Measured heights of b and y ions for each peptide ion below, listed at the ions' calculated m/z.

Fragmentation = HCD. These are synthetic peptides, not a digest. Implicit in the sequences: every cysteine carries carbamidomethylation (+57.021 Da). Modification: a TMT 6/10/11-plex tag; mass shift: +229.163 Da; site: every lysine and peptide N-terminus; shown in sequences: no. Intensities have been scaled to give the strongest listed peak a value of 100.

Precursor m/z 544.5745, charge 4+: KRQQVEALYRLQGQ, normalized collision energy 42
147.076	42 (y1)
204.098	16 (y2)
291.201	9 (b3 3+)
294.218	10 (b1 2+)
333.887	31 (b4 3+)
366.910	11 (b5 3+)
372.268	14 (b2 2+)
409.924	69 (b6 3+)
433.603	35 (b7 3+)
436.298	40 (b3 2+)
471.298	28 (b8 3+)
500.327	19 (b4 2+)
525.652	6 (b9 3+)
549.861	13 (b5 2+)
577.686	22 (b10 3+)
601.342	14 (y5)
614.382	100 (b6 2+)
615.381	34 (b11 3+)
649.901	78 (b7 2+)
658.067	12 (b12 3+)
677.074	10 (b13 3+)
706.443	56 (b8 2+)
764.405	32 (y6)
787.975	14 (b9 2+)
877.489	14 (y7)
948.526	18 (y8)
1077.569	9 (y9)

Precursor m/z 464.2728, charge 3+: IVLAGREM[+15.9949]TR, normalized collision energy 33
175.119	49 (y1)
276.167	13 (y2)
343.254	28 (b1)
418.706	3 (y7 2+)
420.287	30 (b6 2+)
423.202	6 (y3)
442.323	100 (b2)
475.248	5 (y8 2+)
484.808	19 (b7 2+)
524.782	15 (y9 2+)
552.245	11 (y4)
555.407	66 (b3)
558.326	13 (b8 2+)
608.850	14 (b9 2+)
626.444	14 (b4)
683.465	6 (b5)

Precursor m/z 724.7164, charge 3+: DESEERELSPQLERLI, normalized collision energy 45
132.102	16 (y1)
245.186	20 (y2)
345.197	100 (b1)
401.287	60 (y3)
434.766	7 (y7 2+)
474.240	88 (b2)
478.282	2 (y8 2+)
488.233	35 (b6 2+)
530.330	22 (y4)
552.754	32 (b7 2+)
561.272	64 (b3)
609.296	23 (b8 2+)
643.414	21 (y5)
652.812	92 (b9 2+)
677.396	15 (y11 2+)
690.314	96 (b4)
701.338	5 (b10 2+)
741.917	19 (y12 2+)
765.368	73 (b11 2+)
771.472	16 (y6)
819.357	42 (b5)
821.910	10 (b12 2+)
849.955	6 (y14 2+)
868.525	64 (y7)
886.431	17 (b13 2+)
914.476	15 (y15 2+)
955.557	43 (y8)
1068.641	19 (y9)
1104.501	3 (b7)
1197.684	14 (y10)

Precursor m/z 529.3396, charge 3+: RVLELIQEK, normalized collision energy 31
193.639	4 (b1 2+)
243.174	3 (b2 2+)
299.716	3 (b3 2+)
317.192	14 (y3 2+)
364.237	54 (b4 2+)
373.734	6 (y4 2+)
376.276	42 (y1)
386.271	1 (b1)
420.779	59 (b5 2+)
477.321	82 (b6 2+)
505.318	70 (y2)
541.350	58 (b7 2+)
605.871	27 (b8 2+)
633.377	100 (y3)
727.466	15 (b4)
746.461	20 (y4)
840.550	33 (b5)
859.545	12 (y5)
953.635	20 (b6)
988.588	2 (y6)
1081.693	3 (b7)
1101.672	2 (y7)

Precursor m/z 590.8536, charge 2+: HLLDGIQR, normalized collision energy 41
175.119	64 (y1)
303.178	6 (y2)
354.716	6 (b4 2+)
367.229	45 (b1)
383.226	9 (b5 2+)
473.283	100 (y4)
480.313	27 (b2)
588.310	6 (y5)
593.397	8 (b3)
701.394	11 (y6)
708.424	27 (b4)
765.446	28 (b5)
814.478	16 (y7)
878.530	5 (b6)

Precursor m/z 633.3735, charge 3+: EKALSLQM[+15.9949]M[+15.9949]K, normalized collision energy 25
262.159	1 (y2 2+)
335.677	17 (y3 2+)
358.739	6 (b2 2+)
359.213	6 (b1)
376.276	19 (y1)
394.258	13 (b3 2+)
399.706	22 (y4 2+)
450.800	50 (b4 2+)
456.248	9 (y5 2+)
494.316	43 (b5 2+)
499.764	10 (y6 2+)
523.311	20 (y2)
550.858	76 (b6 2+)
556.306	2 (y7 2+)
614.887	100 (b7 2+)
670.347	27 (y3)
688.405	31 (b8 2+)
761.922	10 (b9 2+)
770.454	6 (y9 2+)
787.508	2 (b3)
798.405	17 (y4)
900.592	7 (b4)
911.489	6 (y5)
987.624	8 (b5)
998.521	11 (y6)
1100.708	11 (b6)
1111.605	3 (y7)

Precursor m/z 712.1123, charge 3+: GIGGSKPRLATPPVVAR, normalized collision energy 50
175.119	100 (y1)
246.156	11 (y2)
271.176	1 (y5 2+)
287.192	38 (b1)
400.276	12 (b2)
444.293	2 (y4)
457.297	8 (b3)
479.808	23 (b6 2+)
514.319	9 (b4)
528.334	4 (b7 2+)
541.346	9 (y5)
588.864	2 (y11 2+)
601.351	9 (b5)
606.385	8 (b8 2+)
638.398	24 (y6)
662.927	4 (b9 2+)
698.445	8 (b10 2+)
739.446	4 (y7)
748.969	3 (b11 2+)
810.483	6 (y8)
923.567	8 (y9)
924.573	3 (y16 2+)

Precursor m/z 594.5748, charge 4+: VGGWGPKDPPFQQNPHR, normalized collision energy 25
175.119	5 (y1)
205.119	4 (y3 2+)
262.140	1 (y4 2+)
312.178	1 (y2)
326.170	2 (y5 2+)
390.199	2 (y6 2+)
409.231	16 (y3)
443.282	1 (b3)
512.260	2 (y8 2+)
523.274	12 (y4)
560.786	44 (y9 2+)
563.972	1 (y12 3+)
570.850	8 (b7 2+)
628.364	100 (b8 2+)
629.361	19 (b4)
651.332	16 (y5)
676.890	12 (b9 2+)
686.382	7 (b5)
725.416	1 (b10 2+)
734.393	4 (b16 3+)
779.391	11 (y6)
798.951	14 (b11 2+)
862.980	8 (b12 2+)
926.459	5 (y7)
927.009	2 (b13 2+)
984.031	4 (b14 2+)
1023.512	5 (y8)
1120.565	2 (y9)

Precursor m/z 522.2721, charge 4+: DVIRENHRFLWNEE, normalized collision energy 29
148.060	19 (y1)
277.103	1 (y2)
345.197	3 (b1)
357.229	1 (b4 2+)
417.237	6 (b8 3+)
421.750	1 (b5 2+)
466.260	5 (b9 3+)
478.772	3 (b6 2+)
503.954	29 (b10 3+)
565.981	24 (b11 3+)
603.995	100 (b12 3+)
647.009	56 (b13 3+)

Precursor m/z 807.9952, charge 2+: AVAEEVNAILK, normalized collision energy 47
301.207	100 (b1)
376.276	31 (y1)
400.276	60 (b2)
471.313	39 (b3)
489.360	24 (y2)
600.355	44 (b4)
602.444	5 (y3)
673.481	4 (y4)
729.398	46 (b5)
787.524	4 (y5)
828.466	16 (b6)
942.509	16 (b7)
1013.547	5 (b8)
1126.631	1 (b9)

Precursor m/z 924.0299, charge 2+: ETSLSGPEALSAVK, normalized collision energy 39
359.213	54 (b1)
376.276	100 (y1)
460.260	31 (b2)
475.344	39 (y2)
546.381	36 (y3)
547.292	64 (b3)
633.413	57 (y4)
660.377	49 (b4)
746.497	19 (y5)
747.409	45 (b5)
804.430	36 (b6)
817.534	19 (y6)
901.483	3 (b7)
946.577	2 (y7)
1030.525	27 (b8)
1043.630	20 (y8)
1100.651	23 (y9)
1101.562	29 (b9)
1187.683	23 (y10)
1214.647	14 (b10)
1300.767	6 (y11)
1301.679	10 (b11)
1372.716	7 (b12)
1387.799	4 (y12)
1471.784	4 (b13)
1488.847	4 (y13)

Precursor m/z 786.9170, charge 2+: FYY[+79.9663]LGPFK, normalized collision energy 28
376.276	86 (y1)
377.239	100 (b1)
523.344	8 (y2)
540.302	41 (b2)
620.397	61 (y3)
677.418	85 (y4)
783.332	41 (b3)
790.502	38 (y5)
896.416	54 (b4)
953.437	47 (b5)
1033.532	14 (y6)
1196.595	38 (y7)

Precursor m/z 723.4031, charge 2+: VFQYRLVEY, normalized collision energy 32
182.081	6 (y1)
311.124	5 (y2)
329.239	45 (b1)
462.269	44 (b5 2+)
476.307	19 (b2)
518.811	14 (b6 2+)
568.345	31 (b7 2+)
604.366	48 (b3)
632.866	100 (b8 2+)
679.377	7 (y5)
767.429	14 (b4)
842.441	12 (y6)
970.499	13 (y7)
1036.614	2 (b6)
1117.568	68 (y8)
1135.682	2 (b7)

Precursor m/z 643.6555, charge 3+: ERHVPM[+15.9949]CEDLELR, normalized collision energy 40
175.119	100 (y1)
258.161	13 (b2 2+)
288.203	95 (y2)
326.690	25 (b3 2+)
359.213	10 (b1)
376.224	22 (b4 2+)
417.246	6 (y3)
424.751	13 (b5 2+)
515.314	26 (b2)
530.330	61 (y4)
578.284	3 (b7 2+)
589.763	2 (y9 2+)
645.357	18 (y5)
652.373	16 (b3)
700.318	30 (b9 2+)
751.441	24 (b4)
756.860	3 (b10 2+)
774.399	18 (y6)
934.430	29 (y7)
1081.465	2 (y8)
1178.518	7 (y9)